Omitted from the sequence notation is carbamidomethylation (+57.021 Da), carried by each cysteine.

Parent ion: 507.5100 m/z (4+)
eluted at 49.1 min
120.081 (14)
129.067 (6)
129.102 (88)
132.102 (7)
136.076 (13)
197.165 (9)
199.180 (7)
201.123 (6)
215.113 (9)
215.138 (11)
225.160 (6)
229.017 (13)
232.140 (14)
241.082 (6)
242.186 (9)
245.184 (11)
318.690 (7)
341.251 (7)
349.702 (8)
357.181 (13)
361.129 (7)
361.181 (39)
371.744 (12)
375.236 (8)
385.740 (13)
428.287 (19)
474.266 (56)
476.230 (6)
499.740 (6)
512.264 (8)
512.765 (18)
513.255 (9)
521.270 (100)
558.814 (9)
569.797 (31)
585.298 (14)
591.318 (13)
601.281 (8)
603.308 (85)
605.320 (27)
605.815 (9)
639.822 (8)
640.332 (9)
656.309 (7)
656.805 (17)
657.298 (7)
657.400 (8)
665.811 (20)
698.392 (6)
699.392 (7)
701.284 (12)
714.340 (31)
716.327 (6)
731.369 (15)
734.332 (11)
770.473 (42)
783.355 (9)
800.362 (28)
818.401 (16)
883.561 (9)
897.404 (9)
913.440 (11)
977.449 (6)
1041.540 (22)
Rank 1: KIVYGHLDDPASQEIERG, probability 99%
Mods: none
Chemical formula: C88H139N25O30
Precursor mass error: -0.5 ppm
Bond coverage: 11 of 17
Protein: Aconitate hydratase, mitochondrial (ACO2, Q99798)
Protein positions: 68-85
Observed mass: 2026.011 Da
Order not shown by the fragments: K1-I2, Y4-H6, L7-D9, R17-G18
Assigned peaks: b9 2+ 521.27, y5 603.31, y4 474.27, y3 361.18, b10 2+ 569.80, y6-NH3 714.34, b11 2+ 605.32, b9 1041.54, b9-NH3 2+ 512.77, y12-NH3 2+ 656.81, y7 818.40, y6 731.37, y2 232.14, y5-H2O 585.30, y6-H2O 2+ 357.18, immonium Y 136.08, y2-NH3 215.11, b2 242.19, b9-H2O 2+ 512.26, b12-H2O 2+ 639.82, b6 2+ 349.70, y12-H2O 2+ 656.31, b3 341.25, b6 698.39, b2-NH3 225.16

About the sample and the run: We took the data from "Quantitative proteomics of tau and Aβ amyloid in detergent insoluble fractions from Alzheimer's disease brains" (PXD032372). Sample source (organism): Homo sapiens. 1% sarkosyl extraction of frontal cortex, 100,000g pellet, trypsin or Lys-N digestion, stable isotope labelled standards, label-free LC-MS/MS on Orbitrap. Experimental condition: material: frontal cortex; clinical group: Alzheimer's disease. Proteins were cut into peptides with Lys-N. Fragmentation by HCD; spectra measured on Orbitrap Eclipse.